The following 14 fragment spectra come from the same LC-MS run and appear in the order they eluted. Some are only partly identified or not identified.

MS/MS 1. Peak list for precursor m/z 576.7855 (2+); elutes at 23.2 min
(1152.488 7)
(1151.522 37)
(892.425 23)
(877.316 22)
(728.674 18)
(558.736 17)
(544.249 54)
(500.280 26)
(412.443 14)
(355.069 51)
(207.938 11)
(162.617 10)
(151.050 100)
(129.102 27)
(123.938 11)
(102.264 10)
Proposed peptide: unidentified

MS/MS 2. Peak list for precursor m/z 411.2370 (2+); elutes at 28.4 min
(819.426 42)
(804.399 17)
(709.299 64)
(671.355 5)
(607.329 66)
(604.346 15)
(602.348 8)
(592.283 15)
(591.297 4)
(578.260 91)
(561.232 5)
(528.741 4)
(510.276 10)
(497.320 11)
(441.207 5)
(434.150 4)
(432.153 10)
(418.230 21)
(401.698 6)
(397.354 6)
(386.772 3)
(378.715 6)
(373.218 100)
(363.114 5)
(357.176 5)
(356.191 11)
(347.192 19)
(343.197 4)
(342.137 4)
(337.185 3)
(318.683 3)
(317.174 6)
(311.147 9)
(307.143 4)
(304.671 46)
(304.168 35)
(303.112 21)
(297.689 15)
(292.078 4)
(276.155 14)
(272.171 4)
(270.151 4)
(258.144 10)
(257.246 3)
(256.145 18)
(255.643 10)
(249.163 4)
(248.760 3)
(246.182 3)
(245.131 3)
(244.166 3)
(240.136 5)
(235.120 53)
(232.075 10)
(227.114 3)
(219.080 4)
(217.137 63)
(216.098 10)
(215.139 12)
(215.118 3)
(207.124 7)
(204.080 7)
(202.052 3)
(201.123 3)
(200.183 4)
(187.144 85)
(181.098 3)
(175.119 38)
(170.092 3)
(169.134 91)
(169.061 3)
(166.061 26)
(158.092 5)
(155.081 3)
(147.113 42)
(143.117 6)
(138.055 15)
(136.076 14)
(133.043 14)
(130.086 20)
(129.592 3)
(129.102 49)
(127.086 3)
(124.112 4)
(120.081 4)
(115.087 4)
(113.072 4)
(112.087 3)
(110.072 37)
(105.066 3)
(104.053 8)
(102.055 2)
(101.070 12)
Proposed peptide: TLPHPTR
Estimated confidence: 0.45
Runners-up: another sequence or form (confidence 0.55)
Explained peaks:
175.119  y1+ +R
373.218  y3+ +PT
510.276  y4+ +H
255.643  y4++
607.329  y5+ +P
304.168  y5++
215.139  b2+ +TL
158.092  y1-NH3+
356.191  y3-NH3+
187.144  a2+
110.072  immonium H
112.087  immonium R-NH3
Looks chimeric with: LMC[+57.0215]AAEK, 2+, precursor 411.70. Ions: y1+ 147.113, b2+ 245.131, y2+ 276.155, y3+ 347.192, y4+ 418.230, y5+ 578.260, y6+ 709.299

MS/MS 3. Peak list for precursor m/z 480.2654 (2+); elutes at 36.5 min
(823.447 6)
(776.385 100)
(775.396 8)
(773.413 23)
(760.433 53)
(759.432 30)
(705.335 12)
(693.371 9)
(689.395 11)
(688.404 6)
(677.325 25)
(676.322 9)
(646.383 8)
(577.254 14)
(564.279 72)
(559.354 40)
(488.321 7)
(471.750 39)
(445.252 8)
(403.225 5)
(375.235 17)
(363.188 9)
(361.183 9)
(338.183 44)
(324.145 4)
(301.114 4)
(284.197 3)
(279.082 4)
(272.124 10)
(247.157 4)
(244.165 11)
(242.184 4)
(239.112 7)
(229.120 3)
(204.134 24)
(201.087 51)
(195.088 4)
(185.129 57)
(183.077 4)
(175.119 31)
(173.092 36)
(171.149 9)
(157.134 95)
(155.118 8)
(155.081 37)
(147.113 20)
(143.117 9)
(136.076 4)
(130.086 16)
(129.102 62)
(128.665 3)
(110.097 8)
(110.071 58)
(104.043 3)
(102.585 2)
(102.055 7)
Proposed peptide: AEAEAITVR
Estimated confidence: 0.75
Runners-up: another sequence or form (confidence 0.25)
Explained peaks:
175.119  y1+ +R
375.235  y3+ +TV
488.321  y4+ +I
559.354  y5+ +A
688.404  y6+ +E
759.432  y7+ +A
201.087  b2+ +AE
272.124  b3+ +A
183.077  b2-H2O+
173.092  a2+
471.750  precursor-NH3++
102.055  immonium E

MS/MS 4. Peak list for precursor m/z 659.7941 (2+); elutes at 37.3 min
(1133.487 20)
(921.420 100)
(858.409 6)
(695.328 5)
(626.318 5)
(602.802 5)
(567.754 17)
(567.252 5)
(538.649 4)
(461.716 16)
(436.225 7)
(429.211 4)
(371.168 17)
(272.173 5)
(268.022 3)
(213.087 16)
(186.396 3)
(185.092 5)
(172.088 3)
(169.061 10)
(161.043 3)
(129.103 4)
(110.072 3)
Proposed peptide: GQPDPEC[+57.0215]VAM[+15.9949]AK
Estimated confidence: 0.75
Runners-up: another sequence or form (confidence 0.25)
Explained peaks:
436.225  y4+
695.328  y6+ +C[+57.0215]V
921.420  y8+ +PE
1133.487  y10+ +PD
567.252  y10++
129.103  y1-H2O+
169.061  b2-NH3+
185.092  internal PD-CO
213.087  internal PD

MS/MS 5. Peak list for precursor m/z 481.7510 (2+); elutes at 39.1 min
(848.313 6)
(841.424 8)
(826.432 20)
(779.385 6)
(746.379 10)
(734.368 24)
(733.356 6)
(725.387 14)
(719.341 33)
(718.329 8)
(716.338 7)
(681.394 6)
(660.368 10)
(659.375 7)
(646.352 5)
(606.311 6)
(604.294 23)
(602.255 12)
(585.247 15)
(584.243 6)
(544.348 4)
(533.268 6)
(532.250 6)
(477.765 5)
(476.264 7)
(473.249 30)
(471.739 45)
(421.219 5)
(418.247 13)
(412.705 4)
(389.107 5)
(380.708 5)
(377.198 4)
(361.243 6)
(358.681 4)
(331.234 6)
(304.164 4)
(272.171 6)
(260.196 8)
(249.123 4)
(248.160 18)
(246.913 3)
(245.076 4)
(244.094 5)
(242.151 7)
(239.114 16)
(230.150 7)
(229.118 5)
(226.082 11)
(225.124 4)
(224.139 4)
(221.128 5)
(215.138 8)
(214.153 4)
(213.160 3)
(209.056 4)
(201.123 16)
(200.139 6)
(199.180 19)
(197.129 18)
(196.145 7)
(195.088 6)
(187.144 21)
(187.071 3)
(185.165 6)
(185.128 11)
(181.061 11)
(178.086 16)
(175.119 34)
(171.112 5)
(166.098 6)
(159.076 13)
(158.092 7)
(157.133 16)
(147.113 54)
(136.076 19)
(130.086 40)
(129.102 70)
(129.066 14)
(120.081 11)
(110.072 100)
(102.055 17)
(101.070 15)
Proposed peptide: HTFTDLTK
Estimated confidence: 0.75
Runners-up: another sequence or form (confidence 0.25)
Explained peaks:
147.113  y1+ +K
248.160  y2+ +T
361.243  y3+ +L
239.114  b2+ +HT
602.255  b5+ +FTD
129.102  y1-H2O+
130.086  y1-NH3+
230.150  y2-H2O+
584.243  b5-H2O+
110.072  immonium H
120.081  immonium F

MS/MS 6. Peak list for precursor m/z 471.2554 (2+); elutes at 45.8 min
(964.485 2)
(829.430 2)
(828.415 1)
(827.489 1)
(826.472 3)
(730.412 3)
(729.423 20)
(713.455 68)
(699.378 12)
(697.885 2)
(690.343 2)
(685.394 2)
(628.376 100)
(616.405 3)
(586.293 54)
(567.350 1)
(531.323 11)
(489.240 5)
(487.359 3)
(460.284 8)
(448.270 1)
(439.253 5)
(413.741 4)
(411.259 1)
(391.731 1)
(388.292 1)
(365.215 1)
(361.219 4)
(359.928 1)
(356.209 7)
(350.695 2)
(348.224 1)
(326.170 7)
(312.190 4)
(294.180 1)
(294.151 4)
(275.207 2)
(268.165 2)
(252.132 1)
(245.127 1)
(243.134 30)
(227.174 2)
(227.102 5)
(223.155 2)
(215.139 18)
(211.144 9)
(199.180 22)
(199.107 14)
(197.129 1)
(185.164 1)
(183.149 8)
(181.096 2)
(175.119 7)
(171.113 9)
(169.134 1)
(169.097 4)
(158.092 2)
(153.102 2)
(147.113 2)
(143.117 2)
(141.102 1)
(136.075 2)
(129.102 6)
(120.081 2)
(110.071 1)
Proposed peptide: LELPGQER
Estimated confidence: 0.85
Runners-up: another sequence or form (confidence 0.15)
Formula: C40H68N12O14
Monoisotopic mass: 940.4978 Da
Explained peaks:
175.119  y1+ +R
489.240  y4+ +GQE
245.127  y4++
586.293  y5+ +P
699.378  y6+ +L
828.415  y7+ +E
243.134  b2+ +LE
158.092  y1-NH3+
215.139  a2+
268.165  internal LPG
Looks chimeric with: LPTPAVVSR, 2+, precursor 470.28. Ions: b2+ 211.144, b3+ 312.190, y3+ 361.219, y4+ 460.284, y5+ 531.323, y6+ 628.376, y7+ 729.423, y8+ 826.472

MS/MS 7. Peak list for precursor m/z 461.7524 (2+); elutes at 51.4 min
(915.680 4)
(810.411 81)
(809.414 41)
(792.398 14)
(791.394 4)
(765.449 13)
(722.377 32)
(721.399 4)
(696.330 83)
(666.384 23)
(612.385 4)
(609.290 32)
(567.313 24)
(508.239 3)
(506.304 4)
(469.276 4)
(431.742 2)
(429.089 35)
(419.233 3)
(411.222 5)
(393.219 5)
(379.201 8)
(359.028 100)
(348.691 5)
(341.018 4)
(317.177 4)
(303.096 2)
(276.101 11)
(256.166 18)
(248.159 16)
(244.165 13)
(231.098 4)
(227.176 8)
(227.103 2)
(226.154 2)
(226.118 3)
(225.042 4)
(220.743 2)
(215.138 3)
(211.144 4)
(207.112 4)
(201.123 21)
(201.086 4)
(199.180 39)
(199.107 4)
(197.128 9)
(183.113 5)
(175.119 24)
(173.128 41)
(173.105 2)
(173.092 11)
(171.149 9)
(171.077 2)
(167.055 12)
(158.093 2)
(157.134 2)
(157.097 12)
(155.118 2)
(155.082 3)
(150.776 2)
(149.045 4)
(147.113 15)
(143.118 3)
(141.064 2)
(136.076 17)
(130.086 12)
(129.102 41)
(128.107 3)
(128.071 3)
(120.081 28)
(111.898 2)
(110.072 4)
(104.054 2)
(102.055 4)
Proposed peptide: LSLTEMTK
Estimated confidence: 0.90
Formula: C39H71N9O14S
Monoisotopic mass: 921.4841 Da
Explained peaks:
147.113  y1+ +K
248.159  y2+ +T
379.201  y3+ +M
508.239  y4+ +E
609.290  y5+ +T
722.377  y6+ +L
809.414  y7+ +S
201.123  b2+ +LS
129.102  y1-H2O+
130.086  y1-NH3+
791.394  y7-H2O+
183.113  b2-H2O+
173.128  a2+
102.055  immonium E
104.054  immonium M

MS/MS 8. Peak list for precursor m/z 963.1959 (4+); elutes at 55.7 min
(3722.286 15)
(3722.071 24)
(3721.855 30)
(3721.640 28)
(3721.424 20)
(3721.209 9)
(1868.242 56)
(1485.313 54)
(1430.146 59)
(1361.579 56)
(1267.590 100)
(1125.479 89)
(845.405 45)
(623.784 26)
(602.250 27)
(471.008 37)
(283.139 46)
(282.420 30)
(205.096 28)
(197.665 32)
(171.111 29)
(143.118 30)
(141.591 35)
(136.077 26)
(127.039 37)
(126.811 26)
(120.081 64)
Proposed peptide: no peptide assigned

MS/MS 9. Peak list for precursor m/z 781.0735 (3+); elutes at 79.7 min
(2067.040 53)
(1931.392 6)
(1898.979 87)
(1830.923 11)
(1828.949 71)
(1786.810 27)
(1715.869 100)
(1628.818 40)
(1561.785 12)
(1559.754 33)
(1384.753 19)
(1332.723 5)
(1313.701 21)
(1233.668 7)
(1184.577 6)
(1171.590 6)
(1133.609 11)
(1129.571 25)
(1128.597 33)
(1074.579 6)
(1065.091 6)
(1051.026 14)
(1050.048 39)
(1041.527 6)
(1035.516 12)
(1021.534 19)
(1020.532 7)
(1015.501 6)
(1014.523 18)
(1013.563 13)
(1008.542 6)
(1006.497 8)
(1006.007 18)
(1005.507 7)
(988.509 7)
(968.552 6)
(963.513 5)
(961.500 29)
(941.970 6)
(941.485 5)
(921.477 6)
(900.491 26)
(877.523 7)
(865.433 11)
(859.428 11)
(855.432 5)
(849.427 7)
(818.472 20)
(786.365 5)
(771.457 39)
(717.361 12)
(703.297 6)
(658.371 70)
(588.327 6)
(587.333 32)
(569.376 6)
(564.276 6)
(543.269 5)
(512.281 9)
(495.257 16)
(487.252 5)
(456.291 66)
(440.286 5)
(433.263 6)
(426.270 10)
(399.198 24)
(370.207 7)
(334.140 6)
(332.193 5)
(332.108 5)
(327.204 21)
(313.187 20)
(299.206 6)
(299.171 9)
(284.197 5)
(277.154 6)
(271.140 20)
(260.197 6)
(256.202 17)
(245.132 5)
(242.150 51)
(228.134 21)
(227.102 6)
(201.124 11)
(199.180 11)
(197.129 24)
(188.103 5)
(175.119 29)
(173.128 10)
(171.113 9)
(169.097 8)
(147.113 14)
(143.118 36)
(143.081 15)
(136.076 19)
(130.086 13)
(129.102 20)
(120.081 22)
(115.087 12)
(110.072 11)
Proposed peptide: AAVAQAISEDAGKDLEIAMPALR as its M+1 isotope
Estimated confidence: 0.90
Formula: C100H170N28O34S
Monoisotopic mass: 2339.2155 Da
Explained peaks:
175.119  y1+ +R
456.291  y4+ +PAL
587.333  y5+ +M
658.371  y6+ +A
771.457  y7+ +I
900.491  y8+ +E
1013.563  y9+ +L
1128.597  y10+ +D
1313.701  y12+ +GK
1384.753  y13+ +A
1628.818  y15+ +ED
1715.869  y16+ +S
1828.949  y17+ +I
1014.523  y19++ +QA
1050.048  y20++ +A
143.081  b2+ +AA
242.150  b3+ +V
313.187  b4+ +A
512.281  b6+ +QA
849.427  y16-H2O++
941.485  y18-H2O++
941.970  y18-NH3++
1005.507  y19-H2O++
1006.007  y19-NH3++
1041.527  y20-NH3++
495.257  b6-NH3+
115.087  a2+
143.118  internal AV-CO
169.097  internal PA
171.113  internal AV
173.128  internal IS-CO
201.124  internal IS
271.140  internal AQA
299.171  internal VAQ
332.108  internal SED
370.207  internal AVAQ

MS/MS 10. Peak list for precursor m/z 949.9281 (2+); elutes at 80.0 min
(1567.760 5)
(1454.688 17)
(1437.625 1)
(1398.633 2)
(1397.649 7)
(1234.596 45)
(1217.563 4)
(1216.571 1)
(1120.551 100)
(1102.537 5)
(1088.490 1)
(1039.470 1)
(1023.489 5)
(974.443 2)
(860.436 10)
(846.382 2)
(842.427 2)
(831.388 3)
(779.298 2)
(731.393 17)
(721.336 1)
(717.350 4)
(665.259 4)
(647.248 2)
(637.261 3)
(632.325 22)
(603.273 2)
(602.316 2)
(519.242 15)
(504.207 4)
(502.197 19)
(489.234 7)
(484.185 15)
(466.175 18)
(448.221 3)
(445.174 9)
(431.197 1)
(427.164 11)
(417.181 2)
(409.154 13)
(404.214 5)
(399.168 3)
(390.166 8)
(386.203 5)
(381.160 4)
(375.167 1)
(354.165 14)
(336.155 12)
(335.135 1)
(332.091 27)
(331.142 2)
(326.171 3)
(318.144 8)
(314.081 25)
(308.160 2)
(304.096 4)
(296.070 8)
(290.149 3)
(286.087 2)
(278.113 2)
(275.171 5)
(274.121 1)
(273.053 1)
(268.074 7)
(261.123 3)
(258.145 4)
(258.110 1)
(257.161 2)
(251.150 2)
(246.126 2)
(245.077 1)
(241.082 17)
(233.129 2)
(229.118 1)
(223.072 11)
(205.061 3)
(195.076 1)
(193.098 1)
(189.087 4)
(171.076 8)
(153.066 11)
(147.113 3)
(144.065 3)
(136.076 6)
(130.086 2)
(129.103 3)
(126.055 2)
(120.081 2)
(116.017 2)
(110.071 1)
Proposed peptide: unidentified

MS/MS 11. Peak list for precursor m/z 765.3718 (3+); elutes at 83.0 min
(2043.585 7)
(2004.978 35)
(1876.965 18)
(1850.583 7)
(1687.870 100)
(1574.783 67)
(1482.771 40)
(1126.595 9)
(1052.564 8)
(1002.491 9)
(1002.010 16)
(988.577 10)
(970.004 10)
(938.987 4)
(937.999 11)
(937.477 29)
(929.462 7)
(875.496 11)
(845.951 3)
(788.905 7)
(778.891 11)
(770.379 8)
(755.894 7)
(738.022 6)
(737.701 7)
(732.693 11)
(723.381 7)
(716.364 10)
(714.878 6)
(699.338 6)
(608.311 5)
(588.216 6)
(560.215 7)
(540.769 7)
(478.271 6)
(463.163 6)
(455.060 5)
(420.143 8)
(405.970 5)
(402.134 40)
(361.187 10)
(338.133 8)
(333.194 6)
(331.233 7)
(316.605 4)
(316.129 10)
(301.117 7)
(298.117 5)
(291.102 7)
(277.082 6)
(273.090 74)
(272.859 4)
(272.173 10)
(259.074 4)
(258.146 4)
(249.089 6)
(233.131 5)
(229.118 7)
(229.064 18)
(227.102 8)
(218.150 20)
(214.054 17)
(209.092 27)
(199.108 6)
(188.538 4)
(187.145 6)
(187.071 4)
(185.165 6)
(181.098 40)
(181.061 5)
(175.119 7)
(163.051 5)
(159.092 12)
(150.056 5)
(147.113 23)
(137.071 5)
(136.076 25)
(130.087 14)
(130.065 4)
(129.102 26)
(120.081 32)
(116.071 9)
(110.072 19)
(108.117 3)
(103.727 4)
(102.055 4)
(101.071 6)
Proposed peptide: none found

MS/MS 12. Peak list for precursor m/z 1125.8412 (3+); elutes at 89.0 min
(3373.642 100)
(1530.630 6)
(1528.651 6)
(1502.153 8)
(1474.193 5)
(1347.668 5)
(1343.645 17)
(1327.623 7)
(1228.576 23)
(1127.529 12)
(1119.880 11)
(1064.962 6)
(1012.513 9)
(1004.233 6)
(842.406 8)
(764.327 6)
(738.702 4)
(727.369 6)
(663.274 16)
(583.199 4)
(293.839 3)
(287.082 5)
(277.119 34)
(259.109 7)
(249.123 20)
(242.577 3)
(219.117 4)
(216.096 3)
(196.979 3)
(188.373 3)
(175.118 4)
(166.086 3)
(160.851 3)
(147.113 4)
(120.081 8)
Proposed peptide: no confident match

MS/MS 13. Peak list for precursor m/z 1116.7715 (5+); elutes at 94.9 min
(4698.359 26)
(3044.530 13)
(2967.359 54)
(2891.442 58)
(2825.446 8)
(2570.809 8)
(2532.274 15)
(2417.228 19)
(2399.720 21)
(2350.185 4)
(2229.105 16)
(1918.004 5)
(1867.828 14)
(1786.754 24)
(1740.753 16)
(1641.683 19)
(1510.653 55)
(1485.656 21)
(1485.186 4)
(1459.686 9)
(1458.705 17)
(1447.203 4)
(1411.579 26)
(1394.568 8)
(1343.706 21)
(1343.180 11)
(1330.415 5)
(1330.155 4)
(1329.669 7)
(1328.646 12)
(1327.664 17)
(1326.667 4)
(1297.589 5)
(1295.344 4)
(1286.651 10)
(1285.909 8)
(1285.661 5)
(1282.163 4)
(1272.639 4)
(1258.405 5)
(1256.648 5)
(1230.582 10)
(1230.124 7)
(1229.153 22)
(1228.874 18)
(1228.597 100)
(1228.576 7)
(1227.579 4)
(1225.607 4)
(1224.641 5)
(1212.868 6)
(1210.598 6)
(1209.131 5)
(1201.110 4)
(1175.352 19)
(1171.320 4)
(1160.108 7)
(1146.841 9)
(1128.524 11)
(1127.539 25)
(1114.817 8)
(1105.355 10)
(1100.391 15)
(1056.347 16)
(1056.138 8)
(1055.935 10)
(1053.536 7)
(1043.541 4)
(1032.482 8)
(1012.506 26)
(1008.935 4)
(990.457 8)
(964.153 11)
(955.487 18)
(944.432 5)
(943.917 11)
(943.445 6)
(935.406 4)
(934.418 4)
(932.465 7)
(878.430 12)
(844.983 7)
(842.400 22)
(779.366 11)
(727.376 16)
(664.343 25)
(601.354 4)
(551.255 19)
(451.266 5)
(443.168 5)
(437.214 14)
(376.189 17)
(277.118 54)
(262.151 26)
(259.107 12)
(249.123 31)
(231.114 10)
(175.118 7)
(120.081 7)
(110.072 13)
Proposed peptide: no peptide assigned

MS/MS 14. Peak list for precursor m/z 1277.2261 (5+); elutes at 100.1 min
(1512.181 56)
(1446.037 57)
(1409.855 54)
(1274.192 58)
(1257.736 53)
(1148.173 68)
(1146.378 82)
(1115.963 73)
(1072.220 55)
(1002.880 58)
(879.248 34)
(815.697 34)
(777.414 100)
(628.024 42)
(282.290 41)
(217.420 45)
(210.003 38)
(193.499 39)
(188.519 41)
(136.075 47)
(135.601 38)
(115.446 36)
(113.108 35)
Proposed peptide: no confident match

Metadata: Sample source (organism): Drosophila melanogaster. Experimental condition: strain: w1118; material: sperm from seminal vesicles; time: 7 days old; medium: cornmeal medium. The protease used was trypsin. Which instrument? Q Exactive.